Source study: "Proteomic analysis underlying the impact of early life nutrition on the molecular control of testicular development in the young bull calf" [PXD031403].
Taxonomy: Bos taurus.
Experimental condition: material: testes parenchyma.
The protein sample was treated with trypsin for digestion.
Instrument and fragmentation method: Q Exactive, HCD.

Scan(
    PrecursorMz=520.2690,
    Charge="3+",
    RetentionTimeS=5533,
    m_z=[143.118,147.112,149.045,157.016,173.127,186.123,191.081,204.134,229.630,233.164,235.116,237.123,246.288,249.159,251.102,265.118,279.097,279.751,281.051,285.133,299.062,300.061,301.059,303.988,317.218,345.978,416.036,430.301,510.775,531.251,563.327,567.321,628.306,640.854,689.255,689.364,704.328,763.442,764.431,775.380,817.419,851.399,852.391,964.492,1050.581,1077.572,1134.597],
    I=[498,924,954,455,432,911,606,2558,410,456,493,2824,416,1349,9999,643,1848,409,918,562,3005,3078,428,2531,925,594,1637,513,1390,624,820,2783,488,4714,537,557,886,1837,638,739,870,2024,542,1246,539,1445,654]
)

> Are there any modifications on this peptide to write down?
Negative.

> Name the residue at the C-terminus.
K (lysine).

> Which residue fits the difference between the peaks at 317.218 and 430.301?
They sit 113.083 apart, and that matches leucine or isoleucine (L/I) (residue mass 113.084).

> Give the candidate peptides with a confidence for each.
DYFLFRDGDILGK
Match probability: 99%

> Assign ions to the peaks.
147.11 [y1] | 186.12 [y2-H2O] | 204.13 [y2] | 251.10 [a2] | 279.10 [b2] | 317.22 [y3] | 430.30 [y4] | 510.78 [y9 2+] | 567.32 [y10 2+] | 640.85 [y11 2+]

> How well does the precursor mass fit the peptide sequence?
A theoretical m/z of 520.2682 puts the error at +1.6 ppm.

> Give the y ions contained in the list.
y1, y2, y3, y4, y9, y10 and y11.